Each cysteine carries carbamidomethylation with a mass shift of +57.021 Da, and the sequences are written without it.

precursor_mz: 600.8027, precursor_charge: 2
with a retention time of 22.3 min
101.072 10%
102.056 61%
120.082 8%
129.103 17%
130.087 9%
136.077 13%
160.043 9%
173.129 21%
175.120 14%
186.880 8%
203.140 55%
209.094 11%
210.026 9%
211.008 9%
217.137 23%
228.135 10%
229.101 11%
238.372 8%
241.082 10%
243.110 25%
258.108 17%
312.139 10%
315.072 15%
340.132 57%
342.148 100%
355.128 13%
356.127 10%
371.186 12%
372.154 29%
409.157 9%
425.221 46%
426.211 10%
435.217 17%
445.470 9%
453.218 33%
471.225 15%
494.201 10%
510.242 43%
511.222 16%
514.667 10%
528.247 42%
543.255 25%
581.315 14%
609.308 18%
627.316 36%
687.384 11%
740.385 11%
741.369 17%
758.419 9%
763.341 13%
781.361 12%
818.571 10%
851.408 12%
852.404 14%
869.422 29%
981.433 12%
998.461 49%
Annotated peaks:
ion	m/z
y2	203.140
b4	471.225
b5	528.247
b6	627.316
b7	741.369
b8	869.422
b9	998.461
b2-H2O	209.094
b3-H2O	340.132
b4-H2O	453.218
b5-H2O	510.242
b6-H2O	609.308
b8-H2O	851.408
b8-NH3	852.404
b9-NH3	981.433
a1	102.056
internal PM	229.101
internal NQ	243.110
internal QE	258.108
internal NQE	372.154
imm(Q)	101.072
Possible identities:
1. EPMIGVNQELA, probability 0.99
PTMs: none; Calculated monoisotopic mass: 1199.5856 Da; Mass error: +4.3 ppm; Bonds covered: 6 of 10; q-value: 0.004; Protein match: Alpha-S1-casein (CSN1S1, P02662); Taxon: Bos taurus

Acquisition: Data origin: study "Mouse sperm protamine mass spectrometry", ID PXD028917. The material is from Mus musculus. Recorded for this sample: material: sperm; extract: acid-extracted protein, gel band of protamine 1 and 2. Digestion: trypsin. Instrument of acquisition: Q Exactive.